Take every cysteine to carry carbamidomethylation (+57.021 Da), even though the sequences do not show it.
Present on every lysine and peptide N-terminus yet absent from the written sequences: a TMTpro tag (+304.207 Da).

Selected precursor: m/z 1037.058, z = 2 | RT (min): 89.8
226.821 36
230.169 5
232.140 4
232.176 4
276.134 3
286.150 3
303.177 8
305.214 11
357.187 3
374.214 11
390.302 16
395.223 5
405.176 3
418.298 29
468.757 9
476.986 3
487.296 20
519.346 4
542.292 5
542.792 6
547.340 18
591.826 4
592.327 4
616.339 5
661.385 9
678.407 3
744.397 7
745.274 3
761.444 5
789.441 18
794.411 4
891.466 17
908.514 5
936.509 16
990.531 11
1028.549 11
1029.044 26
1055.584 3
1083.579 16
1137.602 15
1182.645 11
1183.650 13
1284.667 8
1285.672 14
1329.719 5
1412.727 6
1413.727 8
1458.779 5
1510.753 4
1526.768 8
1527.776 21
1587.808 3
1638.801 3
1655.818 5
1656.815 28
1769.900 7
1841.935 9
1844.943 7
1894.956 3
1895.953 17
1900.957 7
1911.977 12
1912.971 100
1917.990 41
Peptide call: LENQFFVFQEIAAGR
Confidence: high
Modified residues: only the fixed ones | Calculated mass: 2072.1016 Da | Explained intensity: 49% | From protein: Probable cytochrome C-type biogenesis protein (Bd1606, Q6MMM1) | Residues: 139-153 | Taxon: Bdellovibrio bacteriovorus | Neutral mass: 2072.101 Da | Residues the ladder does not order: G14-R15
Peaks accounted for:
226.821 36 n/a
230.169 5 n/a
232.140 4 y2+
232.176 4 n/a
276.134 3 n/a
286.150 3 y3-NH3+
303.177 8 y3+
305.214 11 intact tag
357.187 3 y4-NH3+
374.214 11 y4+
390.302 16 a1+
395.223 5 n/a
405.176 3 internal-FQE
418.298 29 b1+
468.757 9 n/a
476.986 3 n/a
487.296 20 y5+
519.346 4 a2+
542.292 5 n/a
542.792 6 n/a
547.340 18 b2+
591.826 4 n/a
592.327 4 n/a
616.339 5 y6+
661.385 9 b3+
678.407 3 n/a
744.397 7 y7+
745.274 3 n/a
761.444 5 a4+
789.441 18 b4+
794.411 4 n/a
891.466 17 y8+
908.514 5 a5+
936.509 16 b5+
990.531 11 y9+
1028.549 11 parent-NH3++
1029.044 26 parent-NH3++ M+1
1055.584 3 a6+
1083.579 16 b6+
1137.602 15 y10+
1182.645 11 b7+
1183.650 13 b7+ M+1
1284.667 8 y11+
1285.672 14 n/a
1329.719 5 b8+
1412.727 6 y12+
1413.727 8 y12+ M+1
1458.779 5 n/a
1510.753 4 n/a
1526.768 8 y13+
1527.776 21 n/a
1587.808 3 n/a
1638.801 3 y14-NH3+
1655.818 5 y14+
1656.815 28 n/a
1769.900 7 n/a
1841.935 9 n/a
1844.943 7 n/a
1894.956 3 n/a
1895.953 17 n/a
1900.957 7 n/a
1911.977 12 n/a
1912.971 100 n/a
1917.990 41 n/a

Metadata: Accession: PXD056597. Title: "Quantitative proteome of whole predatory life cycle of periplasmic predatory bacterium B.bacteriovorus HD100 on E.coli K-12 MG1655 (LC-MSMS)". The sample originates from Bdellovibrio bacteriovorus HD100. Conditions of this sample: strain: HD100 and K-12 MG1655; material: cell pellet; genotype: wild type; medium: Ca/HEPES buffer. enzyme=trypsin. Data were collected on Orbitrap Fusion Lumos.